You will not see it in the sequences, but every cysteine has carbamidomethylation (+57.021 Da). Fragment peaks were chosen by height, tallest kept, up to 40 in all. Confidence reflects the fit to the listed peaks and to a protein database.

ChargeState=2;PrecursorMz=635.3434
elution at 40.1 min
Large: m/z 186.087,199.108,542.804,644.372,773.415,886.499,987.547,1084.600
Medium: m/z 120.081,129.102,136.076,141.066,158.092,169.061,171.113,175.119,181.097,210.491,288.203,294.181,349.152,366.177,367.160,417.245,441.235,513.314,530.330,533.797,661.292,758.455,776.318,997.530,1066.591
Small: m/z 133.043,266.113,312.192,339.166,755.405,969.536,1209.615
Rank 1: ANPTLENLEIR (high, 99%)
PTMs: none
Cleavages seen: 9 of 10
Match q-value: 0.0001
Protein match: Slr6012 protein (slr6012, Q6YRT3)
Position in protein: 145-155
Observed mass: 1268.672 Da
Residues the ladder does not order: A1-N2
What each peak is:
158.092	a2
169.061	b2-17
171.113	internal PT-28
175.119	y1
181.097	internal PT-18
186.087	b2
199.108	internal PT
266.113	b3-17
288.203	y2
294.181	internal PTL-18
312.192	internal PTL
366.177	b4-18
367.160	b4-17
417.245	y3
441.235	internal PTLE
530.330	y4
533.797	y9-18(2+)
542.804	y9(2+)
644.372	y5
755.405	y6-18
773.415	y6
886.499	y7
969.536	y8-18
987.547	y8
1066.591	y9-18
1084.600	y9

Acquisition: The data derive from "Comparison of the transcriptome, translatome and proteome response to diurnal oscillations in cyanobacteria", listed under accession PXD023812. Sample from Synechocystis sp. PCC 6803 substr. GT-I. Sample details: strain: PCC 6803 substrain GT-I; material: cells; medium: BG-11; setting: turbidostat photobioreactor, artificial day-night light regime, 7% CO2. The enzyme used for digestion was trypsin. Acquisition: HCD on Q Exactive HF.